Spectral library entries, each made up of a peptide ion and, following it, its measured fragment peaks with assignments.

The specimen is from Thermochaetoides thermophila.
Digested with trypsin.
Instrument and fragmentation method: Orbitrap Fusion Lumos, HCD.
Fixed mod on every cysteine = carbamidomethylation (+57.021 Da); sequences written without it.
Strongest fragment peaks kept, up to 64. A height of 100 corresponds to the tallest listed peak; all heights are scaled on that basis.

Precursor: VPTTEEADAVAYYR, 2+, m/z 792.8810
1388.631, 100 <y12>
1287.583, 93 <y11>
1057.494, 83 <y9>
928.452, 77 <y8>
1186.536, 65 <y10>
743.346, 61 <y13(2+)>
742.388, 60 <y6>
857.415, 52 <y7>
572.283, 31 <y4>
197.128, 24 <b2>
199.108, 22 <internal-PT>
671.351, 21 <y5>
1485.683, 18 <y13>
282.145, 16 <internal-PTT-H2O>
429.198, 15 <internal-PTTE>
501.245, 13 <y3>
558.241, 12 <internal-PTTEE>
775.403, 12
298.176, 12 <b3>
734.341, 11 <y13-H2O(2+)>
181.097, 10 <internal-PT-H2O>
725.337, 10
1398.619, 10
728.413, 9
1370.619, 9 <y12-H2O>
1168.526, 9 <y10-H2O>
338.182, 9 <y2>
1269.576, 8 <y11-H2O>
528.266, 7 <b5>
231.098, 7 <internal-TE>
185.092, 7 <internal-TT-H2O>
300.156, 7 <internal-PTT>
381.214, 6 <b4-H2O>
783.876, 6 <precursor-H2O(2+)>
411.188, 6
510.256, 6 <b5-H2O>
744.305, 5
314.135, 5
203.103, 5 <internal-TT>
1039.481, 5 <y9-H2O>
360.141, 5 <internal-TEE>
843.374, 5 <b8>
363.203, 4
399.225, 4 <b4>
254.150, 4
914.410, 4 <b9>
657.310, 4 <b6>
815.342, 4
1352.610, 4
765.863, 4
321.156, 4 <y2-NH3>
629.277, 4 <internal-PTTEEA>
676.809, 4
264.134, 3
530.247, 3
635.290, 3 <y11-H2O(2+)>
280.166, 3 <b3-H2O>
1344.609, 3
484.219, 3 <y3-NH3>
401.204, 3
522.219, 3
629.321, 3
712.330, 3
540.230, 3
How sure: very strong, 99%

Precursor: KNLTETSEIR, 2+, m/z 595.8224
1062.542, 100 <y9>
835.415, 72 <y7>
948.500, 66 <y8>
587.309, 47 <precursor-NH3(2+)>
288.203, 37 <y2>
734.367, 30 <y6>
226.118, 22 <b2-NH3>
734.762, 21
586.814, 19 <precursor-H2O(2+)>
605.326, 18 <y5>
1073.508, 18
903.430, 9
187.144, 8
208.108, 8
209.091, 7
356.072, 7
357.068, 7
578.301, 7
1011.957, 7
243.145, 6 <b2>
328.233, 6 <a3>
1045.523, 6 <y9-NH3>
963.514, 6
339.201, 6 <b3-NH3>
1044.532, 6 <y9-H2O>
228.134, 6 <internal-NL>
857.042, 5
200.139, 5 <internal-NL-CO>
768.693, 5
399.170, 5
422.239, 5
930.495, 5 <y8-H2O>
299.060, 5
241.654, 5
573.505, 4
252.273, 4
How sure: very strong, 99%

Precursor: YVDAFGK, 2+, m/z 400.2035
235.144, 100 <a2>
537.266, 72 <y5>
204.134, 65 <y2>
351.203, 42 <y3>
636.335, 30 <y6>
422.240, 24 <y4>
186.124, 12 <y2-H2O>
286.140, 10 <internal-VDA>
263.139, 8 <b2>
215.103, 7 <internal-VD>
391.161, 5 <internal-DAFG>
418.996, 5
187.071, 5 <internal-DA>
732.387, 5
334.140, 5 <internal-DAF>
187.108, 5 <y2-NH3>
190.123, 4
387.202, 4
519.257, 3 <y5-H2O>
289.118, 3
405.213, 3 <y4-NH3>
304.129, 2
633.320, 2
191.118, 2 <internal-AF-CO>
218.118, 2
520.243, 2 <y5-NH3>
389.250, 2
618.325, 2 <y6-H2O>
219.112, 2 <internal-AF>
378.166, 2 <b3>
258.146, 1
504.274, 1
513.340, 1
543.301, 1
316.129, 1
372.191, 1
372.244, 1
205.097, 1 <internal-FG>
226.118, 1
599.763, 1
343.159, 1
200.138, 1
276.134, 1 <internal-AFG>
549.315, 1
223.108, 1
333.192, 1 <y3-H2O>
251.618, 1
320.124, 1
259.076, 1
495.002, 1
612.419, 1
How sure: very strong, 99%

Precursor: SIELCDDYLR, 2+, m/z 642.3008
1083.476, 100 <y8>
841.350, 81 <y6>
954.434, 65 <y7>
201.123, 43 <b2>
681.320, 28 <y5>
330.166, 25 <b3>
566.294, 19 <y4>
451.266, 19 <y3>
1065.466, 17 <y8-H2O>
215.139, 10 <internal-IE-CO>
421.179, 8 <y6(2+)>
197.128, 8
288.203, 5 <y2>
243.134, 5 <internal-IE>
385.154, 5
391.092, 4 <internal-CDD>
615.208, 3
443.251, 3 <b4>
824.322, 3 <y6-NH3>
225.123, 2 <internal-IE-H2O>
477.721, 2 <y7(2+)>
276.065, 2 <internal-CD>
823.340, 2 <y6-H2O>
274.123, 2 <internal-LC>
312.156, 2 <b3-H2O>
663.310, 2 <y5-H2O>
412.174, 1 <y6-H2O(2+)>
1057.594, 1
928.531, 1
554.155, 1 <internal-CDDY>
809.452, 1
667.240, 1
526.159, 1
How sure: very strong, 99%